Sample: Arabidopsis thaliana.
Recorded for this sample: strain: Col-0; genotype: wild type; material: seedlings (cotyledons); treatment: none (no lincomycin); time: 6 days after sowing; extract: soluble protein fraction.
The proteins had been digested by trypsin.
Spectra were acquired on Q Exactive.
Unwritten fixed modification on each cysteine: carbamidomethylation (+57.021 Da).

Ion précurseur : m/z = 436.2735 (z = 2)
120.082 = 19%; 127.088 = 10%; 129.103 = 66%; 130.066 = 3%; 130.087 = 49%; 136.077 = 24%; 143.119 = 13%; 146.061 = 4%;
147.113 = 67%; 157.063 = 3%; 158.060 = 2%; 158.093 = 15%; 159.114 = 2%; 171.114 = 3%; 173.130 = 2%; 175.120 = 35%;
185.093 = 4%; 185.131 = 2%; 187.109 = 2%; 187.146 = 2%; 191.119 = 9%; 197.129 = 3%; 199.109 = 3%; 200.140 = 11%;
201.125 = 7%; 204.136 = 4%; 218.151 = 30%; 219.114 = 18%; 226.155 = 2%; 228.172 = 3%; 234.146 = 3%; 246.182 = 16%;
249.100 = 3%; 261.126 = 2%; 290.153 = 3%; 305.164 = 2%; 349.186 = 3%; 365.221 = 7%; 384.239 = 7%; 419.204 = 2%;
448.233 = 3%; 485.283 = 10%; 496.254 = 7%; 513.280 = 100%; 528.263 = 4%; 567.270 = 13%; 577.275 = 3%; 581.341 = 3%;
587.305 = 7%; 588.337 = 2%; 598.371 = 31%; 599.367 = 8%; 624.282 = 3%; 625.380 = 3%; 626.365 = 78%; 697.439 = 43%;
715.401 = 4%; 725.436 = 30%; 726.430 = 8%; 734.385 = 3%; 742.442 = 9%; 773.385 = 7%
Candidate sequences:
1. INREIVK: weak
Observed mass: 870.532 Da
Annotation: 147.11 is y1 +K, 246.18 is y2 +V, 384.24 is b3 +INR, 513.28 is b4 +E, 626.37 is b5 +I, 725.44 is b6 +V, 129.10 is y1-H2O, 130.09 is y1-NH3, 228.17 is y2-H2O, 496.25 is b4-NH3, 200.14 is a2, 485.28 is a4, 598.37 is a5, 697.44 is a6